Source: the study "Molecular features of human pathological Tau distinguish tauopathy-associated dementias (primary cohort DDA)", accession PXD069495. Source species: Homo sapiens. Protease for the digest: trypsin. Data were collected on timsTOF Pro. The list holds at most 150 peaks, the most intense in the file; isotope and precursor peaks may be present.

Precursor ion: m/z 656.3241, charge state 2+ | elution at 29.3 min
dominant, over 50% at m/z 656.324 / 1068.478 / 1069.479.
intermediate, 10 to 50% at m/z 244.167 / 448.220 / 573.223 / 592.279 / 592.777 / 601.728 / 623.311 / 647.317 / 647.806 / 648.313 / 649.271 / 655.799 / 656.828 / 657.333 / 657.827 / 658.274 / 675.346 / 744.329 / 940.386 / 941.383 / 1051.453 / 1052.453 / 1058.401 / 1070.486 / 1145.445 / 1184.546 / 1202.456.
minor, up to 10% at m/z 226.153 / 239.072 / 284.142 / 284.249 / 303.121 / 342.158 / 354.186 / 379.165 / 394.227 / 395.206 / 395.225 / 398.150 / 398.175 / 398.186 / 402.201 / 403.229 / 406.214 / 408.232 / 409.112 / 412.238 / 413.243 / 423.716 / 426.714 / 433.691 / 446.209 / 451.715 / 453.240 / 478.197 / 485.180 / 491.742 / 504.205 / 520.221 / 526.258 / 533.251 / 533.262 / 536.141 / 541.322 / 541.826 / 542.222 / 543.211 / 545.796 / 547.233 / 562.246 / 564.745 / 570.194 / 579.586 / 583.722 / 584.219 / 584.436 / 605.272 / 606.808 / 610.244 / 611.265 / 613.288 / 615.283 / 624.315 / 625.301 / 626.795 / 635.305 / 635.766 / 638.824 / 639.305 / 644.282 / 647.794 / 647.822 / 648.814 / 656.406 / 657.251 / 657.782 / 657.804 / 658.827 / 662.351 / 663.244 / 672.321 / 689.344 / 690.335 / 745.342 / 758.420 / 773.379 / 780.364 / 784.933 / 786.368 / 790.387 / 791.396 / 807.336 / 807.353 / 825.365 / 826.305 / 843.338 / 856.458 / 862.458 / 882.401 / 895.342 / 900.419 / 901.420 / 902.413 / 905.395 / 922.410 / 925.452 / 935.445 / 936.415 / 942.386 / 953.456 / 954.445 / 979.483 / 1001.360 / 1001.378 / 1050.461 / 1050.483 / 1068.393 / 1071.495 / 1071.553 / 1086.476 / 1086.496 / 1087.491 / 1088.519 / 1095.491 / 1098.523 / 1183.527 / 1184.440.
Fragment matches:
m/z 244.167: y2 +PK
m/z 623.311: y5 +TYD
m/z 786.368: y6 +Y
m/z 900.419: y7 +N
m/z 1086.496: y8 +W
m/z 1183.527: y9 +P
m/z 592.279: y9^2+
m/z 226.153: b2 +KP
m/z 412.238: b3 +W
m/z 689.344: b5 +NY
m/z 790.387: b6 +T
m/z 953.456: b7 +Y
m/z 1068.478: b8 +D
m/z 882.401: y7-H2O
m/z 394.227: b3-H2O
m/z 395.206: b3-NH3
m/z 672.321: b5-NH3
m/z 773.379: b6-NH3
m/z 935.445: b7-H2O
m/z 936.415: b7-NH3
m/z 1050.461: b8-H2O
m/z 1051.453: b8-NH3
m/z 647.317: p-H2O^2+
m/z 647.806: p-NH3^2+
m/z 656.324: p^2+
m/z 379.165: int NYT
m/z 398.186: int PWN
m/z 543.211: int YTYD
m/z 825.365: int PWNYTY
m/z 413.243: b3 iso1
m/z 592.777: y9^2+ iso1
m/z 624.315: y5 iso1
m/z 647.822: p-H2O^2+ iso1
m/z 648.313: p-NH3^2+ iso1
m/z 648.814: p-NH3^2+ iso2
m/z 656.828: p^2+ iso1
m/z 657.333: p^2+ iso2
m/z 901.420: y7 iso1
m/z 1052.453: b8-NH3 iso1
m/z 1069.479: b8 iso1
m/z 1070.486: b8 iso2
m/z 1071.495: b8 iso3
Leading candidate: KPWNYTYDPK
Certainty: 0.99
Other candidates: none in contention
Mods: none
Elemental formula: C63H86N14O17
Bond coverage: 8 of 9
Observed mass: 1310.634 Da